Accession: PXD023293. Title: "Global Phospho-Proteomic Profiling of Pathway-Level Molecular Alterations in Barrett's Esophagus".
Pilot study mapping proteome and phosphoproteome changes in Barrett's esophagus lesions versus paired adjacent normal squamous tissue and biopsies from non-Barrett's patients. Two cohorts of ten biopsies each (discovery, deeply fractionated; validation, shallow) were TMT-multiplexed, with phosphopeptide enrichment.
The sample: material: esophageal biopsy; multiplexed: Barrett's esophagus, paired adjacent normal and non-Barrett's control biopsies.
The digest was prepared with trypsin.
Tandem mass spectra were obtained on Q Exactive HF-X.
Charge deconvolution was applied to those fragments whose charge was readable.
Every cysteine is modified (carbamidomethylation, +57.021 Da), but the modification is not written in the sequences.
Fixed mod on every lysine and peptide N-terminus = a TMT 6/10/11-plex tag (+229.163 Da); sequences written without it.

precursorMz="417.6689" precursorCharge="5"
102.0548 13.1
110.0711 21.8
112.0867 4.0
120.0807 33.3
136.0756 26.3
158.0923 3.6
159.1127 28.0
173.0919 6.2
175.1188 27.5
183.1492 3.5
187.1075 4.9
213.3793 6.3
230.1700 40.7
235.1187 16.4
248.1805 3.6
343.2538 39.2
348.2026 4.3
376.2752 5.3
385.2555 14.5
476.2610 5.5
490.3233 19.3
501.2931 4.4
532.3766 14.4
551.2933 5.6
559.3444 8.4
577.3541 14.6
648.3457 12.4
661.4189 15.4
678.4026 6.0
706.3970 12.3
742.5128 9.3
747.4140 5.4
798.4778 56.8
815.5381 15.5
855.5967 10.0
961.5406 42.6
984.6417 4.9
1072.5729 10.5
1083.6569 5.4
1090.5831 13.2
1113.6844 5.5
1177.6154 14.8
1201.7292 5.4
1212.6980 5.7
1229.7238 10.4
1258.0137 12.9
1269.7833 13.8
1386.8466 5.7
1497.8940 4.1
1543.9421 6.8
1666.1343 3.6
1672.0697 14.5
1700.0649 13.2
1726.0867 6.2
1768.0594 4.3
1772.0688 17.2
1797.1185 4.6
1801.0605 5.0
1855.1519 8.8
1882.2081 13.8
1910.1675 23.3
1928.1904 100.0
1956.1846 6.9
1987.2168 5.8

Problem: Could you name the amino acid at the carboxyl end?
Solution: Arginine (R)

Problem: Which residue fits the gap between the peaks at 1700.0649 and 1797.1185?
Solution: Measured gap 97.0536 versus residue mass 97.0528: a match to proline (P).

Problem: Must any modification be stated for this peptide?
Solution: The answer is no.

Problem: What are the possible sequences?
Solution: KLDREEIKPIR, probability 99%

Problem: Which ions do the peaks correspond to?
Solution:
102.0548 immonium E
112.0867 immonium R-17
158.0923 y1-17
175.1188 y1
230.1700 tag ion
385.2555 y3
742.5128 y4
815.5381 b3
855.5967 y5
984.6417 y6
1083.6569 b5-17
1113.6844 y7
1201.7292 a6
1212.6980 b6-17
1229.7238 b6
1269.7833 y8
1497.8940 y10
1672.0697 a8
1700.0649 b8
1797.1185 b9

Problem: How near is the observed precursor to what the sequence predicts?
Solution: The calculated m/z equals 417.6690; accordingly, the error equals -0.2 ppm.